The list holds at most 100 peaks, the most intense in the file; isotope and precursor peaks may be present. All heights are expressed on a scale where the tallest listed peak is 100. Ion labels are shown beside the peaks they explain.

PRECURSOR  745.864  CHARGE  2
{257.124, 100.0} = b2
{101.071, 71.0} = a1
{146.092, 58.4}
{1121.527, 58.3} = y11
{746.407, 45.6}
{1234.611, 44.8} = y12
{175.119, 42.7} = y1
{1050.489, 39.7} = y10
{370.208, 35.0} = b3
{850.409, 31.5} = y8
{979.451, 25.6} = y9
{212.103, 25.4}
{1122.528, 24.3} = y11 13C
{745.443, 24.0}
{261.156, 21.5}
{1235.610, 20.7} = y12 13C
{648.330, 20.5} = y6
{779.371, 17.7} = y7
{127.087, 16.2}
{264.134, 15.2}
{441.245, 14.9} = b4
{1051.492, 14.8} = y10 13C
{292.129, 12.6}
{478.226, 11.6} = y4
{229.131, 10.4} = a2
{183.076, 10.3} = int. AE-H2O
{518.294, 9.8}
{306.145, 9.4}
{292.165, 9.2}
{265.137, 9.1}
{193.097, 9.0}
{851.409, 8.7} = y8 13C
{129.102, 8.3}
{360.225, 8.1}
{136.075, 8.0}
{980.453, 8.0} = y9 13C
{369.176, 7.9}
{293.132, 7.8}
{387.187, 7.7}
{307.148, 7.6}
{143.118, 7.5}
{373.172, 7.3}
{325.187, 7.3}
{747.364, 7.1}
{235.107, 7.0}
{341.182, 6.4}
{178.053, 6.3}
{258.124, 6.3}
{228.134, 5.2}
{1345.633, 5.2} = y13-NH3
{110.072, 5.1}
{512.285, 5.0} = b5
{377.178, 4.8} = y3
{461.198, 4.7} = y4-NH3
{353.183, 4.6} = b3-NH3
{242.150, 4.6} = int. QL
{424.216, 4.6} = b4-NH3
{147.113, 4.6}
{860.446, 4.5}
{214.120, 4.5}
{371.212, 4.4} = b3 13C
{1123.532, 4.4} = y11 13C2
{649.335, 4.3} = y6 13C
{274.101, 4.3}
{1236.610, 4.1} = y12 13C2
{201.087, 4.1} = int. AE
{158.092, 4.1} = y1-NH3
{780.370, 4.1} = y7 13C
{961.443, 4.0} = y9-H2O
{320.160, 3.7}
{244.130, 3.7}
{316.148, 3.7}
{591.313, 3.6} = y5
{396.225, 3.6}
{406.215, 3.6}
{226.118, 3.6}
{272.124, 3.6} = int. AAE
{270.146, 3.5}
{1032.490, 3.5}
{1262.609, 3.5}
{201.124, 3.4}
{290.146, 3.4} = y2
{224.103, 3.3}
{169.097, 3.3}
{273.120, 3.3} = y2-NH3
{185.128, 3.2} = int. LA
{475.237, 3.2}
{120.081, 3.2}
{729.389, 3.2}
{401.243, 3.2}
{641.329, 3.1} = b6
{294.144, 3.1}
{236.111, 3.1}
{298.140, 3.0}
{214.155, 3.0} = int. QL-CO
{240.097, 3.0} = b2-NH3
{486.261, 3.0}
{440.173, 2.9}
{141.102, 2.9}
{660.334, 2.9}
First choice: (+57.02)-AQLAAEAMGITSDR - low, 60%

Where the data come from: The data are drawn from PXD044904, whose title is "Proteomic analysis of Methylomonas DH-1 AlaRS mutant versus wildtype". The sample was taken from Methylomonas sp. Sample conditions: strain: DH-1; material: cells; medium: nitrate mineral salts medium with 20% methane. Cleavage enzyme: trypsin. For these measurements the instrument was Q Exactive Plus and fragmentation was done by HCD.